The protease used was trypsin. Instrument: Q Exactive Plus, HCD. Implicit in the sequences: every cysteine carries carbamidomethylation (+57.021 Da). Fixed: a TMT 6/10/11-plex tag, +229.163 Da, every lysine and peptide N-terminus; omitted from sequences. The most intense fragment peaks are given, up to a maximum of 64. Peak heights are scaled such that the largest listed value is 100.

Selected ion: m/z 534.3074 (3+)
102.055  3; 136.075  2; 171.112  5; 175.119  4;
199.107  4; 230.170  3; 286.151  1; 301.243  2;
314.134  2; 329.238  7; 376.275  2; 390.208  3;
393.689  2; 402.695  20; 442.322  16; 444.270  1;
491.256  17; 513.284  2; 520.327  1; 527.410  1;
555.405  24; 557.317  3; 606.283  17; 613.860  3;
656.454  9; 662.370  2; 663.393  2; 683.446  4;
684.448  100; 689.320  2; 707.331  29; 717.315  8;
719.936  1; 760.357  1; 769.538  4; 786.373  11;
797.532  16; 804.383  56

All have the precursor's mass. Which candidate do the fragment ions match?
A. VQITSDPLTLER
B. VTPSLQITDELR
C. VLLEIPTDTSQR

Chosen: C (VLLEIPTDTSQR).

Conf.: 99%
Assignments:
- 175.119: y1
- 390.208: y3
- 491.256: y4
- 606.283: y5
- 707.331: y6
- 804.383: y7
- 402.695: y7^2
- 329.238: b1
- 442.322: b2
- 555.405: b3
- 684.448: b4
- 797.532: b5
- 286.151: y2-17
- 689.320: y6-18
- 786.373: y7-18
- 393.689: y7-18^2
- 301.243: a1
- 527.410: a3
- 656.454: a4
- 769.538: a5
- 171.112: int PT-28
- 199.107: int PT
- 314.134: int PTD
- 102.055: imm(E)
- 230.170: tag ion